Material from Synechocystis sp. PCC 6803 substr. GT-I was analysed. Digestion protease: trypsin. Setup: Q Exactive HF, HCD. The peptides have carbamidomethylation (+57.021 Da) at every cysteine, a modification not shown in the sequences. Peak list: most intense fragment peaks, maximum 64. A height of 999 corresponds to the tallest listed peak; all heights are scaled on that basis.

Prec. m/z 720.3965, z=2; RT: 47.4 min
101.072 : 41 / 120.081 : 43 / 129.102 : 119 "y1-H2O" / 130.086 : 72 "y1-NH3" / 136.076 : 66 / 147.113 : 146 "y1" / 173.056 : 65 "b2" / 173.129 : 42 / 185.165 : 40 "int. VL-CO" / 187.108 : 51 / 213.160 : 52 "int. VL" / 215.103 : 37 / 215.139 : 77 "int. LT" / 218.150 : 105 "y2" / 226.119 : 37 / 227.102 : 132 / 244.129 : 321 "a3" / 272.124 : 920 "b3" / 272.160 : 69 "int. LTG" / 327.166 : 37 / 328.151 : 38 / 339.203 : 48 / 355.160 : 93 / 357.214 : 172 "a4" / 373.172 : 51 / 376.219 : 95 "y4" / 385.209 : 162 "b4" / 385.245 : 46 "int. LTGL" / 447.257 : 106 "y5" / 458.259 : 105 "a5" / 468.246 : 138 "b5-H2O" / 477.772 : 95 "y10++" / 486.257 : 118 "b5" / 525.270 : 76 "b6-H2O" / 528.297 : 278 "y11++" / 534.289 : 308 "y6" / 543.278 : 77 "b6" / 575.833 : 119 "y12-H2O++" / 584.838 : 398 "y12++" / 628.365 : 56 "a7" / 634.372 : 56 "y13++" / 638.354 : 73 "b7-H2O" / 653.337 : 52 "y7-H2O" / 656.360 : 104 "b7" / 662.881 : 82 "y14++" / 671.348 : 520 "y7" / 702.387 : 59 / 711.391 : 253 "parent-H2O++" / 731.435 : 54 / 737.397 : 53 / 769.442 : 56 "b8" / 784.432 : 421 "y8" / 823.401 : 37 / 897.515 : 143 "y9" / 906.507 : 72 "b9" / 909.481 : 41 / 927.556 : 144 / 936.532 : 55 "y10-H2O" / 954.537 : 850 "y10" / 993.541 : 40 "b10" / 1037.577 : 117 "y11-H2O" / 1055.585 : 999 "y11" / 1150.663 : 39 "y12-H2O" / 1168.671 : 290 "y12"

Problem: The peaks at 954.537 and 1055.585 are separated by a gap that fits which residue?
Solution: Gap of 101.048 observed, consistent with residue mass 101.048 for threonine (T).

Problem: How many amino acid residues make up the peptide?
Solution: 15 amino acid residues.

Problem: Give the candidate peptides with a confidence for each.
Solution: N(+0.98)GVLTGLLHSAGTAK (firm, 99%)

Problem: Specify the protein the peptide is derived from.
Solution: Sll0887 protein (sll0887, Q55361), residues 308 to 322.